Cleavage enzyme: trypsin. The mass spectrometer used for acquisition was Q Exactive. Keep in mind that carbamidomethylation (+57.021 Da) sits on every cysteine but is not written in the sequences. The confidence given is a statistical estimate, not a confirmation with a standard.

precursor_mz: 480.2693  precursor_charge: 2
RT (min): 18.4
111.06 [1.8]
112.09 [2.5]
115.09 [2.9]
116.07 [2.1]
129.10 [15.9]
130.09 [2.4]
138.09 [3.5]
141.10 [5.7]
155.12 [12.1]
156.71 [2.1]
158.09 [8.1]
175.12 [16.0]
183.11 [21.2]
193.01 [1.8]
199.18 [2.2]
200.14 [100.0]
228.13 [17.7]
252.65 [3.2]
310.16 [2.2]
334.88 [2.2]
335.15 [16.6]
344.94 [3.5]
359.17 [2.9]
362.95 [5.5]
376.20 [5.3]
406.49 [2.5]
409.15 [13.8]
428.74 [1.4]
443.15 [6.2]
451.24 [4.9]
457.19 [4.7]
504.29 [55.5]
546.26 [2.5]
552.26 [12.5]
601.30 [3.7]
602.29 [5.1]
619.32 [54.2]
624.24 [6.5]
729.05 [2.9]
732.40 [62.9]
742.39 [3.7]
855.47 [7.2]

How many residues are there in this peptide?
8 residues in total.

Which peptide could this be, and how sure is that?
NLIDKNSR [99%]

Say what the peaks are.
- 175.12: y1 +R
- 376.20: y3 +NS
- 504.29: y4 +K
- 252.65: y4²⁺
- 619.32: y5 +D
- 310.16: y5²⁺
- 732.40: y6 +I
- 228.13: b2 +NL
- 158.09: y1-NH3
- 359.17: y3-NH3
- 601.30: y5-H2O
- 602.29: y5-NH3
- 200.14: a2
- 112.09: imm. R-NH3

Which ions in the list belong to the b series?
b2.

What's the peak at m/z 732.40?
That peak, m/z 732.40, is y6: the last 6 residues (IDKNSR), charge 1+.

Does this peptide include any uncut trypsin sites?
It contains 1, located after K5.

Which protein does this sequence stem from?
Molybdate ABC transporter substrate-binding protein (yvgL, A0A0B7GW14, Treponema phagedenis), residues 95 to 102.